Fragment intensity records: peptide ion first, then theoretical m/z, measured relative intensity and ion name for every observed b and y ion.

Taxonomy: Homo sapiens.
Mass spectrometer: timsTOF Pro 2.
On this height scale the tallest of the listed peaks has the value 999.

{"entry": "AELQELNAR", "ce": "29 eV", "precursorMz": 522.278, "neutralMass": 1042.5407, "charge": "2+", "peaks": [[201.087, 30, "b2"], [246.156, 43, "y2"], [314.171, 34, "b3"], [360.199, 114, "y3"], [442.230, 45, "b4"], [473.283, 231, "y4"], [571.272, 48, "b5"], [602.326, 395, "y5"], [684.356, 27, "b6"], [730.384, 999, "y6"], [798.399, 26, "b7"], [843.468, 335, "y7"], [972.511, 50, "y8"]]}

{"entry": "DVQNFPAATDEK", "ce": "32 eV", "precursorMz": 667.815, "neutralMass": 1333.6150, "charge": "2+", "peaks": [[343.161, 344, "b3"], [391.182, 448, "y3"], [457.204, 370, "b4"], [492.230, 311, "y4"], [563.267, 240, "y5"], [604.273, 415, "b5"], [634.304, 500, "y6"], [701.325, 143, "b6"], [731.357, 999, "y7"], [843.400, 707, "b8"], [878.425, 448, "y8"], [944.447, 71, "b9"], [992.468, 396, "y9"], [1059.474, 292, "b10"], [1120.527, 182, "y10"]]}

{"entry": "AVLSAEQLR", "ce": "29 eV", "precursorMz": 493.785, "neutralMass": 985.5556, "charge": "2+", "peaks": [[284.197, 51, "b3"], [288.203, 44, "y2"], [371.229, 26, "b4"], [416.262, 40, "y3"], [442.266, 37, "b5"], [545.304, 174, "y4"], [616.341, 389, "y5"], [699.367, 52, "b7"], [703.373, 999, "y6"], [816.457, 796, "y7"], [915.526, 15, "y8"]]}